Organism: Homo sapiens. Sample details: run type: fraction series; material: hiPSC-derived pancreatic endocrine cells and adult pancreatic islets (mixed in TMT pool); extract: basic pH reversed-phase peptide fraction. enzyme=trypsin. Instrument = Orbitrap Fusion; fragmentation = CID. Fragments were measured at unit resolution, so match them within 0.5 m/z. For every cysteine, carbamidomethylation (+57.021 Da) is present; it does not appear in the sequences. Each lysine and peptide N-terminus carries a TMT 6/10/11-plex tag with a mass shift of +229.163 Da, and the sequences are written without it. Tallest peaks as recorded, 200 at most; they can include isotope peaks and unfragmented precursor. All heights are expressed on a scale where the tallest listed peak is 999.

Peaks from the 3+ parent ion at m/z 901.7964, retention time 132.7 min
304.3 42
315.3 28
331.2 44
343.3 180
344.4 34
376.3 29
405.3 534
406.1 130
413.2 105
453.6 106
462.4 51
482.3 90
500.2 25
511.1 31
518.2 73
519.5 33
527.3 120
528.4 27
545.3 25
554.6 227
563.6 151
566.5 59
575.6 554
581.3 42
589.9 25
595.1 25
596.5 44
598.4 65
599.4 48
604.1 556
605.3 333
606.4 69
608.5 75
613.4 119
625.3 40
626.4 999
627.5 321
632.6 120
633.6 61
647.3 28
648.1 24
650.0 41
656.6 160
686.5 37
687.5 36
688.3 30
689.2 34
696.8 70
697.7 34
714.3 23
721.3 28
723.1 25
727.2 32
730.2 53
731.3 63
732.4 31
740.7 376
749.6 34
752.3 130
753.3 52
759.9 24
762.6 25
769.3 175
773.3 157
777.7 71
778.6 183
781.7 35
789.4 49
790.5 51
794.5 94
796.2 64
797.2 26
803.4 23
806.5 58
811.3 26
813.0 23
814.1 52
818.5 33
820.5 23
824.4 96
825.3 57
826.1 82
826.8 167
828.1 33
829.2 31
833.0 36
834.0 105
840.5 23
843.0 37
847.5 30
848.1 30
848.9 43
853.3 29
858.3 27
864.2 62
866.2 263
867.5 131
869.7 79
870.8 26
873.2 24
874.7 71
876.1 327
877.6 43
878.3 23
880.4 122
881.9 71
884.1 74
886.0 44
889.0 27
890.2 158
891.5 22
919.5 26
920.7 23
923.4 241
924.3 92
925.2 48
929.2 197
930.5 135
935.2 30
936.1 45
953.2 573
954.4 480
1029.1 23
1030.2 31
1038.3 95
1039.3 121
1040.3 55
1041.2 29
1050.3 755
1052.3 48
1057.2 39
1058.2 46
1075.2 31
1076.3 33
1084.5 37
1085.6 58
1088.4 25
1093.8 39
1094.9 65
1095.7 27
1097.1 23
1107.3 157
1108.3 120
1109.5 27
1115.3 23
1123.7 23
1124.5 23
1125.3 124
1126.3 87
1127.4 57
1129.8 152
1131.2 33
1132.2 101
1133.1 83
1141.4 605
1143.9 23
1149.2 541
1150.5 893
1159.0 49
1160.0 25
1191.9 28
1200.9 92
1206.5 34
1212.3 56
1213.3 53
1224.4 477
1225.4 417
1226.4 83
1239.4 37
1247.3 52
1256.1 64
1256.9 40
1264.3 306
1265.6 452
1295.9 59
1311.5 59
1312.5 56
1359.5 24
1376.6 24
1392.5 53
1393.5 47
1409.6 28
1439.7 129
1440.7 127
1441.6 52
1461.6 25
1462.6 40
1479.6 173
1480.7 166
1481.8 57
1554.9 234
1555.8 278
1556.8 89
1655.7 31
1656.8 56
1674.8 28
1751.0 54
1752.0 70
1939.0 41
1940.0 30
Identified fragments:
m/z 405.3: y3
m/z 518.2: y4
m/z 605.3: y5
m/z 752.3: y6
m/z 866.2: y7
m/z 953.2: y8
m/z 1052.3: y9
m/z 1149.2: y10
m/z 575.6: y10 2+
m/z 1264.3: y11
m/z 632.6: y11 2+
m/z 1392.5: y12
m/z 1479.6: y13
m/z 740.7: y13 2+
m/z 1039.3: y19 2+
m/z 343.3: b1
m/z 527.3: b3
m/z 626.4: b4
m/z 824.4: b6
m/z 923.4: b7
m/z 1038.3: b8
m/z 1125.3: b9
m/z 1224.4: b10
m/z 656.6: b11 2+
m/z 1439.7: b12
m/z 1554.9: b13
m/z 826.8: b14 2+
m/z 876.1: b15 2+
m/z 1050.3: b18 2+
m/z 1150.5: b20 2+
m/z 1200.9: b21 2+
m/z 1265.6: b22 2+
m/z 406.1: y3 13C
m/z 528.4: b3 13C
m/z 606.4: y5 13C
m/z 627.5: b4 13C
m/z 753.3: y6 13C
m/z 825.3: b6 13C
m/z 924.3: b7 13C
m/z 1126.3: b9 13C
m/z 1225.4: b10 13C
m/z 1393.5: y12 13C
m/z 1440.7: b12 13C
m/z 1480.7: y13 13C
m/z 1555.8: b13 13C
Proposed peptide: LPSVPTVDSVSQDPVSNM(ox)SITER
Probability: 99%
Other contenders: none in contention
Modified residues: oxidation on M18; Chemical formula: C111[13C]4H192N29[15N]O42S; Theoretical neutral mass: 2702.3636 Da; Precursor mass error: +1.4 ppm; Intensity explained: 54%; Backbone bonds with an ion: 20 of 22; Protein match: Lipopolysaccharide-responsive and beige-like anchor protein (LRBA, P50851); Protein positions: 1777-1799; Taxon: Homo sapiens; Measured neutral mass: 2702.367 Da